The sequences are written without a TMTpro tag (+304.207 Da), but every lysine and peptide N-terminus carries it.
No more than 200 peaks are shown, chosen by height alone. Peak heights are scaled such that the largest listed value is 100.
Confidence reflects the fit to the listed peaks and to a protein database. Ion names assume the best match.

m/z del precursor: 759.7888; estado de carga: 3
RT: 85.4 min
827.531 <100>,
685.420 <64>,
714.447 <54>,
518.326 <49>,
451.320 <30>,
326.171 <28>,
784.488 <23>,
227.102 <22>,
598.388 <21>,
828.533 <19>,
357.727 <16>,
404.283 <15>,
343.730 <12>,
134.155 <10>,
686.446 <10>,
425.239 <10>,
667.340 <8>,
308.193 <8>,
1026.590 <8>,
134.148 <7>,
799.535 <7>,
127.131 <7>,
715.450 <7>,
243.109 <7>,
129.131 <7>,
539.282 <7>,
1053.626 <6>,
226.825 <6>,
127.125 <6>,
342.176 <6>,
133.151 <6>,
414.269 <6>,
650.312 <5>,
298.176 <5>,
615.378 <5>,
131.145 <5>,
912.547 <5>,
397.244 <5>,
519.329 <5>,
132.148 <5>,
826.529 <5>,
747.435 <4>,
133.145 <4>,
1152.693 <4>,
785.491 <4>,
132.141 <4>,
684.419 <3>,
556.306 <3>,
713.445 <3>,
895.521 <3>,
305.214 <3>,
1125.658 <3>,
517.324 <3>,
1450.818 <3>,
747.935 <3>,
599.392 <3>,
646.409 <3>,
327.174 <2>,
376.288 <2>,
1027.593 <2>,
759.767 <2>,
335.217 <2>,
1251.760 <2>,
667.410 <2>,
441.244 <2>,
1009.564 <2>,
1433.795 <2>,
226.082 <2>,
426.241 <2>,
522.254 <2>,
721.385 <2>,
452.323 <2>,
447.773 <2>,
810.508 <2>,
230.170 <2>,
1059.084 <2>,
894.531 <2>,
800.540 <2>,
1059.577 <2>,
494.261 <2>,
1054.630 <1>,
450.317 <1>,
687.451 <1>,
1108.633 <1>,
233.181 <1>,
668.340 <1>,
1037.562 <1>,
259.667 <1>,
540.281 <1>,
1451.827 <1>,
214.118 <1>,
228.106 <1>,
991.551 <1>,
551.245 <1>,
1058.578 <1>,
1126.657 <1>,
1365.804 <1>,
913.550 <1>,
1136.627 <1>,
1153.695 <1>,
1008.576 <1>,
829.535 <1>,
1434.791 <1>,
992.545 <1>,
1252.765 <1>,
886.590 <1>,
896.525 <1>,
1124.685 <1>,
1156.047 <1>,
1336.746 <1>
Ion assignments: 451.320 (y(1)) | 598.388 (y(2)) | 685.420 (y(3)) | 784.488 (y(4)) | 912.547 (y(5)) | 1026.590 (y(6)) | 1125.658 (y(7)) | 1450.818 (y(10)) | 404.283 (b(1)) | 518.326 (b(2)) | 615.378 (b(3)) | 714.447 (b(4)) | 827.531 (b(5)) | 1053.626 (b(7)) | 1152.693 (b(8)) | 1251.760 (b(9)) | 1365.804 (b(10)) | 667.410 (y(3)-H2O) | 894.531 (y(5)-H2O) | 895.521 (y(5)-NH3) | 447.773 (y(5)-H2O++) | 1008.576 (y(6)-H2O) | 1009.564 (y(6)-NH3) | 1108.633 (y(7)-NH3) | 1336.746 (y(9)-NH3) | 1433.795 (y(10)-NH3) | 810.508 (b(5)-NH3) | 376.288 (a(1)) | 799.535 (a(5)) | 214.118 (internal-VN) | 227.102 (internal-PE) | 243.109 (internal-NQ) | 326.171 (internal-PEV) | 342.176 (internal-VNQ) | 425.239 (internal-PEVV) | 441.244 (internal-VVNQ) | 539.282 (internal-PEVVN) | 667.340 (internal-PEVVNQ) | 305.214 (tag ion) | 127.125 (reporter) | 127.131 (reporter) | 129.131 (reporter) | 131.145 (reporter) | 132.141 (reporter) | 132.148 (reporter) | 133.145 (reporter) | 133.151 (reporter) | 134.148 (reporter) | 134.155 (reporter) | 228.106 (internal-PE isotope) | 327.174 (internal-PEV isotope) | 426.241 (internal-PEVV isotope) | 452.323 (y(1) isotope) | 519.329 (b(2) isotope) | 540.281 (internal-PEVVN isotope) | 599.392 (y(2) isotope) | 668.340 (internal-PEVVNQ isotope) | 715.450 (b(4) isotope) | 785.491 (y(4) isotope) | 800.540 (a(5) isotope) | 828.533 (b(5) isotope) | 829.535 (b(5) 2nd isotope) | 896.525 (y(5)-NH3 isotope) | 913.550 (y(5) isotope) | 1027.593 (y(6) isotope) | 1054.630 (b(7) isotope) | 1126.657 (y(7) isotope) | 1153.695 (b(8) isotope) | 1252.765 (b(9) isotope) | 1434.791 (y(10)-NH3 isotope) | 1451.827 (y(10) isotope)
Putative IDs:
  VNPVIPEVVNQVSFK - secure, 99%
Mass error: +2.5 ppm
Cleavages seen: 13 of 14
Species: Bdellovibrio bacteriovorus
Neutral mass: 2276.345 Da

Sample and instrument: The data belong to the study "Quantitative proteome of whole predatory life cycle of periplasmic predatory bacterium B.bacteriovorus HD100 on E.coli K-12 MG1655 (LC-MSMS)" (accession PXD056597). The sample was prepared from Bdellovibrio bacteriovorus HD100. Conditions of this sample: strain: HD100 and K-12 MG1655; material: cell pellet; genotype: wild type; medium: Ca/HEPES buffer. Peptides were generated by digestion with trypsin. The mass spectrometer used for acquisition was Orbitrap Fusion Lumos.